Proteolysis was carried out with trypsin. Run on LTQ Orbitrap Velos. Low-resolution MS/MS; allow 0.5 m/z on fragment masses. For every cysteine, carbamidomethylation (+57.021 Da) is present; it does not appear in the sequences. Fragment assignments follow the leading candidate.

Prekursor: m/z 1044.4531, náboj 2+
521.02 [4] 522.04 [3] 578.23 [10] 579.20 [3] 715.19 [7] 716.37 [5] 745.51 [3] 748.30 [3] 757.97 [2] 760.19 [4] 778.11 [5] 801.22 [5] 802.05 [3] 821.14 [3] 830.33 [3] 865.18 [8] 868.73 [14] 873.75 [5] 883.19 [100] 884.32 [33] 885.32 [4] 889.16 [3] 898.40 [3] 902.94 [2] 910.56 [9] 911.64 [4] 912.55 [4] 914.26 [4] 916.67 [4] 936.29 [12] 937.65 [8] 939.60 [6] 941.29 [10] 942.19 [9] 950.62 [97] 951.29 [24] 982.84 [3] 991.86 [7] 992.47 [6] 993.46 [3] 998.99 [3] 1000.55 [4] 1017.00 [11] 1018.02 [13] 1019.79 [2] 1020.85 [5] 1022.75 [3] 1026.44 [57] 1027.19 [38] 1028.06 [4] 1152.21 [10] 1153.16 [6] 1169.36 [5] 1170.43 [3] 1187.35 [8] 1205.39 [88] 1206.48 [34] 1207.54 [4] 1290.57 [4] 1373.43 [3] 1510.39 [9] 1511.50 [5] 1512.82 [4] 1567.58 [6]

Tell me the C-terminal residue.
Residue: serine (S).

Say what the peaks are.
521.02 → y5
578.23 → y6
579.20 → y6 iso1
715.19 → y7
801.22 → y17^2
865.18 → y9-H2O
868.73 → b20^2
883.19 → y9
884.32 → y9 iso1
936.29 → b11
941.29 → y21-H2O^2
950.62 → y21^2
1152.21 → y12
1153.16 → y12 iso1
1187.35 → b14-H2O
1205.39 → b14
1206.48 → b14 iso1
1373.43 → b16
1567.58 → b18

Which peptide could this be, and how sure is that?
  STPGSGSGPAHGPDPAHGPASCS 99%

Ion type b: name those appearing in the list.
b11, b14, b16, b18 and b20.

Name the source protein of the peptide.
Transcription factor MafF (MAFF, Q9ULX9), residues 142 to 164.

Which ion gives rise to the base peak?
What appears at m/z 883.19 is y9, namely the last 9 residues (PAHGPASCS), charge 1+.

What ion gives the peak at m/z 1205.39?
m/z 1205.39 = b14; the first 14 residues (STPGSGSGPAHGPD), charge 1+.